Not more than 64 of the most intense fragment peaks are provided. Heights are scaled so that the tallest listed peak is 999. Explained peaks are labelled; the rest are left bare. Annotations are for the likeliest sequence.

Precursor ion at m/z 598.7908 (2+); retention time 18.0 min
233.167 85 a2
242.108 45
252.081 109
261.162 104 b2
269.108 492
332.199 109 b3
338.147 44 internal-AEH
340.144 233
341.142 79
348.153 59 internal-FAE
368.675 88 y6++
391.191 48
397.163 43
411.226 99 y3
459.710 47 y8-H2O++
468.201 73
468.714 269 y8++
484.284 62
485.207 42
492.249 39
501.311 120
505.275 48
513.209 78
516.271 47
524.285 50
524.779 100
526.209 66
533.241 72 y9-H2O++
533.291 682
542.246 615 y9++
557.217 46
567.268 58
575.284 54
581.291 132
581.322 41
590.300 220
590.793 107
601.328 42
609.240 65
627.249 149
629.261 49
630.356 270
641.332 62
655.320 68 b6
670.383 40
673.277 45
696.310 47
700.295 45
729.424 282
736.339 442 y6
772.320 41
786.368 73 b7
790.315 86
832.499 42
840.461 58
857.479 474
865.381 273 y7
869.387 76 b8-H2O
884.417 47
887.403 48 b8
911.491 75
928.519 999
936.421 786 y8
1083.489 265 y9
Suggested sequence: IFAEHGMTYK - confident
Elemental formula: C55H81N13O15S
Theoretical neutral mass: 1195.5696 Da
Error: -2.1 ppm
Intensity explained: 38%
Bonds covered: 7 of 9
Neutral mass: 1195.567 Da
Order not shown by the fragments: H5-G6, Y9-K10
Probable second peptide in the scan: MHAQVENVLR, charge 2, m/z 598.81; its peaks: b2 269.11, b3 340.14, b4 468.20, y4 501.31, b5 567.27, y5 630.36, b6 696.31, y6 729.42, y7 857.48, y8 928.52

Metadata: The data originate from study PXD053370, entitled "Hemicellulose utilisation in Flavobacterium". Sample: Flavobacterium sp. F52. Recorded for this sample: strain: DSM2064 (UW101); material: whole cells; medium: minimal A medium with xyloglucan. Enzymatic digestion was performed using trypsin. Note that the instrument was Orbitrap Fusion.